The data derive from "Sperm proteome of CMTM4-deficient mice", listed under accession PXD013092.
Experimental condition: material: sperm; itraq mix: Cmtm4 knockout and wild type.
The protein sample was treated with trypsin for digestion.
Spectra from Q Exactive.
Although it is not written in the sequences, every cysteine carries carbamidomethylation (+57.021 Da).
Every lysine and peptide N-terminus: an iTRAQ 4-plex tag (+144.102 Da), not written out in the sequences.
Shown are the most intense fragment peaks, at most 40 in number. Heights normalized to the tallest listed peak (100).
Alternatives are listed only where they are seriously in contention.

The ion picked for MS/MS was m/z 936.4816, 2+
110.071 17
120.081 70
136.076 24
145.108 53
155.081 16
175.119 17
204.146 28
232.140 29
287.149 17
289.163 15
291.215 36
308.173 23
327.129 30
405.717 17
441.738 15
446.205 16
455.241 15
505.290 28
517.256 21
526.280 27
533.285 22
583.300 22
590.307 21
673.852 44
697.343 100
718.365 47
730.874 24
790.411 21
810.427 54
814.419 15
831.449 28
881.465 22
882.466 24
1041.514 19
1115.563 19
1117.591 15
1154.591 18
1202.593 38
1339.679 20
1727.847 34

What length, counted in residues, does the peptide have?
Peptide length = 15 residues.

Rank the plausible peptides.
1) SGPFGQIFRPDNFVF [0.99]

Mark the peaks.
1041.514 [y8+], 1154.591 [y9+], 1339.679 [y11+], 232.140 [b1+], 289.163 [b2+], 533.285 [b4+], 590.307 [b5+], 718.365 [b6+], 831.449 [b7+], 673.852 [b11++], 730.874 [b12++], 814.419 [b7-NH3+], 1117.591 [b9-NH3+], 204.146 [a1+], 505.290 [a4+], 327.129 [internal PDN], 120.081 [Imm-F], 145.108 [cleaved tag]

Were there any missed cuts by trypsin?
No, none.